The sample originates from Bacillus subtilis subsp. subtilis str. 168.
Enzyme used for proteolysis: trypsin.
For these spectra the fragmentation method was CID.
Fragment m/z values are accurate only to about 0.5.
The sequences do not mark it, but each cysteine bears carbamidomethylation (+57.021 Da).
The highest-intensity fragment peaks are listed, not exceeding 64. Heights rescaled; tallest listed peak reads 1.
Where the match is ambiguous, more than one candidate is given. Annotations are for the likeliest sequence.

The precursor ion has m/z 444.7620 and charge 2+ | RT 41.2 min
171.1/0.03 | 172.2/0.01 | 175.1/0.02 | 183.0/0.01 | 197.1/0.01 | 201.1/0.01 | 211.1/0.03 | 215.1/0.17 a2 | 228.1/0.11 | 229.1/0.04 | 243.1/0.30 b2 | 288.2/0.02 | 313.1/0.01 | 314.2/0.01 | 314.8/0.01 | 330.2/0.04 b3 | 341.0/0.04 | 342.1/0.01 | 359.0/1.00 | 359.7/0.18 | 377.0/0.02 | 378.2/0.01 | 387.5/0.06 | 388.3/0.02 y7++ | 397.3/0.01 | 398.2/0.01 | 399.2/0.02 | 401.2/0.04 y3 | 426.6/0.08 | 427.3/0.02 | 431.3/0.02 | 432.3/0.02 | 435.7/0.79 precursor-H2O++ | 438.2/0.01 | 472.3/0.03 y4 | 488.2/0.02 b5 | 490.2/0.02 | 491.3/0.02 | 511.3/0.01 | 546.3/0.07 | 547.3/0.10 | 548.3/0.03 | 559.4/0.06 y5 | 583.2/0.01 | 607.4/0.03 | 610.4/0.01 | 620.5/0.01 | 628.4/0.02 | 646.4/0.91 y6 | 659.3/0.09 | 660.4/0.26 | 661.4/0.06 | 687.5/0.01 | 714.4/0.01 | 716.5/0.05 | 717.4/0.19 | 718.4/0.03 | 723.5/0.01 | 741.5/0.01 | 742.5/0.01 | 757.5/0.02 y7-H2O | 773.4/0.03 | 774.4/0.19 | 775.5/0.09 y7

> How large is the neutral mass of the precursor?
Computed: 887.509 Da. Method: (m/z − 1.00728) × 2.

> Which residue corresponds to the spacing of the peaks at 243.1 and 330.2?
The spacing of 87.1 matches serine (S), whose residue mass is 87.0.

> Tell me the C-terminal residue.
R, arginine.

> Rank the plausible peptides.
IESSALIR
Est. probability: 99%

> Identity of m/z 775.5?
The annotation at m/z 775.5 is y7, which stands for the last 7 residues (ESSALIR), charge 1+.

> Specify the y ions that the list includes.
y3, y4, y5, y6 and y7.